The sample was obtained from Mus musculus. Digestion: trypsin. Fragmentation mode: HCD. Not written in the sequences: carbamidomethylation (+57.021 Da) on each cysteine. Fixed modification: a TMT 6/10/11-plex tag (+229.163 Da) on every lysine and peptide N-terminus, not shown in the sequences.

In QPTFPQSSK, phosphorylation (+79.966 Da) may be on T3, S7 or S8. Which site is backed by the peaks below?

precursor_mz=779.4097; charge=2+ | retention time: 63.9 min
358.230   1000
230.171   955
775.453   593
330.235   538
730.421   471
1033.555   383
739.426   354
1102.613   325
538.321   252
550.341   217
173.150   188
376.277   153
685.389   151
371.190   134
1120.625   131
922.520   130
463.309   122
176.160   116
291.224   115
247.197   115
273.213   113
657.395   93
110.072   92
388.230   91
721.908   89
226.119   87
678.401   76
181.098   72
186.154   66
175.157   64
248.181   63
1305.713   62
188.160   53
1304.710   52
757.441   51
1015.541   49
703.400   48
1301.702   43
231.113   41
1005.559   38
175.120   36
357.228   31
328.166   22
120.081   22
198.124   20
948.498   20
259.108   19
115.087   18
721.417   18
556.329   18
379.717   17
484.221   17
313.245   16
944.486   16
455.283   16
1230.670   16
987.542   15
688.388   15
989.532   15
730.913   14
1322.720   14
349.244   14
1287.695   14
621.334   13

The modified residue is T3: QPT[Phospho]FPQSSK. What is seen for y3 at 550.341, y5 at 775.453 and y6 at 922.520 fits T3 and does not fit S7. On the basis of y3 at 550.341, y5 at 775.453 and y6 at 922.520, the site that fits is T3, not S8.

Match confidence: very high, 99%
Assignments:
ion	m/z
y1	376.277
y2	463.309
y3	550.341
y4	678.401
y5	775.453
y5++	388.230
y6	922.520
b1	358.230
b2	455.283
y5-H2O	757.441
y5-NH3++	379.717
y7-H3PO4	1005.559
y8-H3PO4	1102.613
b3-H3PO4	538.321
b4-H3PO4	685.389
a1	330.235
prec-H3PO4++	730.421
internal-PQ-CO	198.124
internal-PQ	226.119
imm F	120.081
intact tag	230.171